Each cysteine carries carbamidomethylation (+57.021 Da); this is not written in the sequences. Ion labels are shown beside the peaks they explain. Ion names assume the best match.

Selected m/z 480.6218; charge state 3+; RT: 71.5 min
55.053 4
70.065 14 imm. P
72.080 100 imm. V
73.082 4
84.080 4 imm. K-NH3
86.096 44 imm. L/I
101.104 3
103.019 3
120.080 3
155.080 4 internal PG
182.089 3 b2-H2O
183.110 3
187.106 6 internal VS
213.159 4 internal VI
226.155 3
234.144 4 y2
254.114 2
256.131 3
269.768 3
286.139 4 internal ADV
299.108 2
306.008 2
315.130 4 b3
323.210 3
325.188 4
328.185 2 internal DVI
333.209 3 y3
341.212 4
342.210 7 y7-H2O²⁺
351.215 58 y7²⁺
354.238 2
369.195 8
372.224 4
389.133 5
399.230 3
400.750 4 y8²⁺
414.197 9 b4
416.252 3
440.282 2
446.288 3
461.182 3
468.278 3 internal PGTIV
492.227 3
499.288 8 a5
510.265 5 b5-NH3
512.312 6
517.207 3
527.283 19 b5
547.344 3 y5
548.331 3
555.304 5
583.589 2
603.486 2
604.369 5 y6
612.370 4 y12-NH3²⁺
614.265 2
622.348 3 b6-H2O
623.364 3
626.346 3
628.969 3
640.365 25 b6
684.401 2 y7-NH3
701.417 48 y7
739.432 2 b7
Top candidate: QADVIIVPGTIVSK (confidence 0.98)
PTMs: none; Chemical formula: C65H114N16O20; Calculated monoisotopic mass: 1438.8395 Da; Error: +2.8 ppm; Protein: NADH dehydrogenase (nuoB, I3R385); Location: 99-112; Order taken from the database: Q1-D3, T10-I11, S13-K14

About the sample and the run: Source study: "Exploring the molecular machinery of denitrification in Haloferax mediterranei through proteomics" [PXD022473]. The sample material stems from Haloferax mediterranei ATCC 33500. Sample conditions: strain: R-4 (ATCC 33500); material: membrane fraction (detergent micelles); genotype: wild type; treatment: anaerobic with 50 mM nitrate (denitrifying); time: 6 days anaerobic incubation; medium: 20% salt water with 0.5% yeast extract; extract: Triton X-100 solubilised membrane proteins; method: reversed-phase peptide LC, positive ESI QTOF, Auto MS/MS. The digest was prepared with trypsin. Spectra were acquired by CID fragmentation.